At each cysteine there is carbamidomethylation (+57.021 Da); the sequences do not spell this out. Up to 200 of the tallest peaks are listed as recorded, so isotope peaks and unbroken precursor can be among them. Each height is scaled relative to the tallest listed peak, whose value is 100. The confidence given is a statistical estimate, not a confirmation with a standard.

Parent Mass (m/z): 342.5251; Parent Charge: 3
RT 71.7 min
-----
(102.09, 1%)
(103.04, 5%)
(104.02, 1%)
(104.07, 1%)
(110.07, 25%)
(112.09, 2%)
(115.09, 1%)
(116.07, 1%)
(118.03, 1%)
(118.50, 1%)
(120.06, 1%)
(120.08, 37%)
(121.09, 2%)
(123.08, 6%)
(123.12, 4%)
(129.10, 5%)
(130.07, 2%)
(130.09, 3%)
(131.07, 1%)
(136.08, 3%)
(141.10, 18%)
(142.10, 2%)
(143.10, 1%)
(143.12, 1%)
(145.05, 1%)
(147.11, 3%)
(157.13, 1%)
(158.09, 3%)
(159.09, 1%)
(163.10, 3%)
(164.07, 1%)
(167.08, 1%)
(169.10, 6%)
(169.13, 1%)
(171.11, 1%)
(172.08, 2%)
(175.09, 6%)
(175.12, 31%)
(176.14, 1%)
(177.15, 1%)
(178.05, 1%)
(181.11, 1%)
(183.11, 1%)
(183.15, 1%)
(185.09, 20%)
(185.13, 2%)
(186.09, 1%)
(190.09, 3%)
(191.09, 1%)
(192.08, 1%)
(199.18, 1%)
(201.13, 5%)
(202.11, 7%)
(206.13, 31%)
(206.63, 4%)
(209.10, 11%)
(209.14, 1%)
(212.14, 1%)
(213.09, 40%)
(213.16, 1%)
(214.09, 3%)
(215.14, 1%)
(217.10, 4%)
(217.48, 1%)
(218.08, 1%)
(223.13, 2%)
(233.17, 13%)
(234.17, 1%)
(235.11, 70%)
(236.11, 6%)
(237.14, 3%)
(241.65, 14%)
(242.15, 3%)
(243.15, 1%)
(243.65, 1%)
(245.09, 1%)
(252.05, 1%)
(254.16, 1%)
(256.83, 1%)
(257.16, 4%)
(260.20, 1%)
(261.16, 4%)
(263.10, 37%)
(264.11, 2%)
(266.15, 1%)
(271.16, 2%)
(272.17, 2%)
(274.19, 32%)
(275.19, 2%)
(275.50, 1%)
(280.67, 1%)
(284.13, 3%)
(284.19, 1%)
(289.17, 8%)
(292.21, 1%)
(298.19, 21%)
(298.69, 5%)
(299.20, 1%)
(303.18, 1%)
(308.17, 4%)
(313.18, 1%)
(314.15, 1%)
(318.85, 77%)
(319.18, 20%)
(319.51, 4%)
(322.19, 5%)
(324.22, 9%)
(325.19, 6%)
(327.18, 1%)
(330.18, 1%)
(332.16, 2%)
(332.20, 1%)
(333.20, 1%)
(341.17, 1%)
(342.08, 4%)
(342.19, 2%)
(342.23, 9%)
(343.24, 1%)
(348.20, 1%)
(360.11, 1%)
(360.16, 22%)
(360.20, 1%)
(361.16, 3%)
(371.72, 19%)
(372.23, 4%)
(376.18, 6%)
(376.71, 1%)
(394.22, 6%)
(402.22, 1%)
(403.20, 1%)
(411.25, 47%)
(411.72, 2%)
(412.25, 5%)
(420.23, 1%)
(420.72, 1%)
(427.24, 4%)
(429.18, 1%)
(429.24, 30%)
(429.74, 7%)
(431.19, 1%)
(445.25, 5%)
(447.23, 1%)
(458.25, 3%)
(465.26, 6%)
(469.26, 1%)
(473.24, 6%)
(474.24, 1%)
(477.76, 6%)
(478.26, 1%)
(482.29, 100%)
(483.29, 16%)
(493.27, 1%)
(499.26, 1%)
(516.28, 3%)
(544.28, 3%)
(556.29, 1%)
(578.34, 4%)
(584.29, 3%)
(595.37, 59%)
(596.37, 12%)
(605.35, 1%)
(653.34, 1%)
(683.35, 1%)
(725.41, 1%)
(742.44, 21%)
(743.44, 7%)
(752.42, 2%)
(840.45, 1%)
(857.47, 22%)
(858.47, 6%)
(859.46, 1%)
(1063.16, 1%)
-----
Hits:
1. APDFLAHVR 0.99
Mods: none
Monoisotopic mass: 1024.5454 Da
Mass error: +7.8 ppm
Explained intensity: 84%
Cleavages seen: 8 of 8
From protein: Catechol O-methyltransferase (COMT, P21964)
Residues: 226-234
Annotation:
175.12  y1
274.19  y2
411.25  y3
206.13  y3(2+)
482.29  y4
241.65  y4(2+)
595.37  y5
298.19  y5(2+)
742.44  y6
371.72  y6(2+)
857.47  y7
429.24  y7(2+)
477.76  y8(2+)
318.85  y8(3+)
169.10  b2
284.13  b3
431.19  b4
544.28  b5
158.09  y1-NH3
257.16  y2-NH3
394.22  y3-NH3
465.26  y4-NH3
578.34  y5-NH3
725.41  y6-NH3
840.45  y7-NH3
420.23  y7-H2O(2+)
420.72  y7-NH3(2+)
141.10  a2
403.20  a4
516.28  a5
157.13  LA-CO internal
181.11  AH-CO internal
185.09  PD-CO internal
185.13  LA internal
209.10  AH internal
209.14  HV-CO internal
213.09  PD internal
233.17  FL-CO internal
235.11  DF-CO internal
237.14  HV internal
261.16  FL internal
263.10  DF internal
308.17  AHV internal
322.19  LAH internal
332.20  FLA internal
360.16  PDF internal
447.23  DFLA internal
469.26  FLAH internal
473.24  PDFL internal
110.07  imm(H)
112.09  imm(R-NH3)
120.08  imm(F)
121.09  imm(F) isotope
206.63  y3(2+) isotope
214.09  PD internal isotope
234.17  FL-CO internal isotope
236.11  DF-CO internal isotope
242.15  y4(2+) isotope
264.11  DF internal isotope
275.19  y2 isotope
298.69  y5(2+) isotope
319.18  y8(3+) isotope
319.51  y8(3+) 2nd isotope
361.16  PDF internal isotope
372.23  y6(2+) isotope
412.25  y3 isotope
429.74  y7(2+) isotope
478.26  y8(2+) isotope
483.29  y4 isotope
596.37  y5 isotope
743.44  y6 isotope
858.47  y7 isotope

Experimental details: The origin of the sample is Homo sapiens. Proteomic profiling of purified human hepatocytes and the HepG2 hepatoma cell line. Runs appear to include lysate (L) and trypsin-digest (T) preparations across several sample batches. Sample conditions: method: Q Exactive, LC-MS/MS. Fragmentation by HCD.